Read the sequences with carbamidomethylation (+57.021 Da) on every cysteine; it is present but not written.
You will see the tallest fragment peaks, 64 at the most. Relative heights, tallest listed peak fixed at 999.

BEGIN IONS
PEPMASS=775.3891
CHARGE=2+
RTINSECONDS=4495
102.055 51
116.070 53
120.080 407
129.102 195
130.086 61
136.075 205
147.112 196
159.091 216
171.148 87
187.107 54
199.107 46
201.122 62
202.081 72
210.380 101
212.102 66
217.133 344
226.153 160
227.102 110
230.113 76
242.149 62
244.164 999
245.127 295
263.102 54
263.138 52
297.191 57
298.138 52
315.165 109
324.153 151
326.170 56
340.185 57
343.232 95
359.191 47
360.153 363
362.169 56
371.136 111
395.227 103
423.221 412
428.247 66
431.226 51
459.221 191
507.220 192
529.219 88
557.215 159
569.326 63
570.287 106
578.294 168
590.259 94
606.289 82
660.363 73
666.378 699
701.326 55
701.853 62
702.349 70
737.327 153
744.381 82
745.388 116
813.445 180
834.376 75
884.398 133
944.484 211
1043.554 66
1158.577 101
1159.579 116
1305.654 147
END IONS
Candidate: FPFDVMFPPEVPK
Estimated confidence: 99%
Modified residues: none | Intensity explained: 73% | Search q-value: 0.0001 | Protein match: 2,3-bisphosphoglycerate-independent phosphoglycerate mutase (LOC116302246, A0A6P8IKM3) | Position in protein: 304-316 | Precursor neutral mass: 1548.764 Da
Identified fragments:
y1	147.112
y2	244.164
y3	343.232
y5	569.326
y6	666.378
y7	813.445
y8	944.484
y9	1043.554
y10	1158.577
y11	1305.654
y12²⁺	701.853
b2	245.127
b4	507.220
b5	606.289
b6	737.327
b7	884.398
y1-H2O	129.102
y1-NH3	130.086
y2-H2O	226.153
a2	217.133
a5	578.294
internal PE-CO	199.107
internal PE	227.102
internal FD	263.102
internal PPE	324.153
internal PEV	326.170
internal PFD	360.153
internal FDV	362.169
internal PPEV	423.221
internal PFDV	459.221
internal PFDVM	590.259
E immonium	102.055
F immonium	120.080
y12²⁺ M+1	702.349
y10 M+1	1159.579

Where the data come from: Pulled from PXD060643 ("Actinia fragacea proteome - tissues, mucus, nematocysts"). The sample derives from Actinia fragacea. Experimental condition: extract: SDT buffer protein extract, trypsin digest. Proteins were digested with trypsin. MS instrument: Q Exactive HF | fragmentation: HCD.